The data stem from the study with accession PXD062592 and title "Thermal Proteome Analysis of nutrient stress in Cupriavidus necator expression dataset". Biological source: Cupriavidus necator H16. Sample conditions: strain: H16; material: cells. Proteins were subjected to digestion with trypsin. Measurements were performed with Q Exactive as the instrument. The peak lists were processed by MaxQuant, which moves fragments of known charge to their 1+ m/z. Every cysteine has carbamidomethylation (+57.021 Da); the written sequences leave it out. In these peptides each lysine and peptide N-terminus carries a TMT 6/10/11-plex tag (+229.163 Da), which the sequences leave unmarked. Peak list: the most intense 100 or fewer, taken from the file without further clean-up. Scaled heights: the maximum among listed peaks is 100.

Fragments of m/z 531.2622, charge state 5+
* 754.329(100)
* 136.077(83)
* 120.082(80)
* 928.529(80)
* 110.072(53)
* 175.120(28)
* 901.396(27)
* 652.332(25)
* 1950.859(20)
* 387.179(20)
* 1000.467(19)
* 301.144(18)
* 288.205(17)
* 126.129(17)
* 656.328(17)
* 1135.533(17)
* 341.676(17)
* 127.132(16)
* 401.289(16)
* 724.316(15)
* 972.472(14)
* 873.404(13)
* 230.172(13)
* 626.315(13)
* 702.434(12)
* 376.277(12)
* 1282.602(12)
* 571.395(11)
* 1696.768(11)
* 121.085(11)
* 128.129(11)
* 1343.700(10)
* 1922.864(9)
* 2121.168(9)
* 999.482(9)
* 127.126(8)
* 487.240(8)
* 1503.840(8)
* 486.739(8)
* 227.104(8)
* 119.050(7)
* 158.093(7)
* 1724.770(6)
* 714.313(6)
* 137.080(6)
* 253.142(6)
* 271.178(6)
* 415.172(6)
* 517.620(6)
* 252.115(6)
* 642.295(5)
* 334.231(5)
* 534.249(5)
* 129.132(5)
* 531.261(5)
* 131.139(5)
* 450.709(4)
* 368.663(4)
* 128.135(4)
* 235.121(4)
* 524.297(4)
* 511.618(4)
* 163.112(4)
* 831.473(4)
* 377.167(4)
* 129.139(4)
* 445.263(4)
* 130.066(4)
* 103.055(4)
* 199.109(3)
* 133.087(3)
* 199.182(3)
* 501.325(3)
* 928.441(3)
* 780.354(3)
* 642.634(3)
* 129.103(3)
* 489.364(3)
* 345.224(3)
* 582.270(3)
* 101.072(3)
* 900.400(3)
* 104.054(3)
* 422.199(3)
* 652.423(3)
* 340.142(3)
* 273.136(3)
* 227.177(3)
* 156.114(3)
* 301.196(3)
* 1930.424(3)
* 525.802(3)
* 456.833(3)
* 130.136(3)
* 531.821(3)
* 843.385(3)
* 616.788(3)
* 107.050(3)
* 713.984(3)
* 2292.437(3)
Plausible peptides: {"SQGVDFVYFGGYHPEMGLLLR plus a calcium ion in place of two protons (+37.947 Da), site not determined": "90%"}
Taxon: Cupriavidus necator
Neutral mass: 2651.275 Da
Fragment annotation:
| m/z | ion |
|---|---|
| 101.072 | Q immonium |
| 104.054 | M immonium |
| 110.072 | H immonium |
| 120.082 | F immonium |
| 121.085 | F immonium+i |
| 126.129 | tag reporter |
| 127.126 | tag reporter |
| 127.132 | tag reporter |
| 128.129 | tag reporter |
| 128.135 | tag reporter |
| 129.132 | tag reporter |
| 129.139 | tag reporter |
| 130.136 | tag reporter |
| 131.139 | tag reporter |
| 136.077 | Y immonium |
| 137.080 | Y immonium+i |
| 158.093 | y1-NH3 |
| 175.120 | y1 |
| 199.109 | int PE-CO |
| 199.182 | int LL-CO |
| 227.104 | int PE |
| 227.177 | int LL |
| 230.172 | whole tag |
| 235.121 | int HP |
| 271.178 | y2-NH3 |
| 288.205 | y2 |
| 401.289 | y3 |
| 415.172 | int GGYH |
| 445.263 | b2 |
| 524.297 | y9-H2O^2 |
| 531.261 | precursor^5 |
| 571.395 | y5 |
| 702.434 | y6 |
| 754.329 | b5 |
| 831.473 | y7 |
| 873.404 | a6 |
| 901.396 | b6 |
| 928.529 | y8 |
| 972.472 | a7 |
| 1000.467 | b7 |
| 1696.768 | a13 |
| 1724.770 | b13 |
| 1922.864 | a15 |
| 1950.859 | b15 |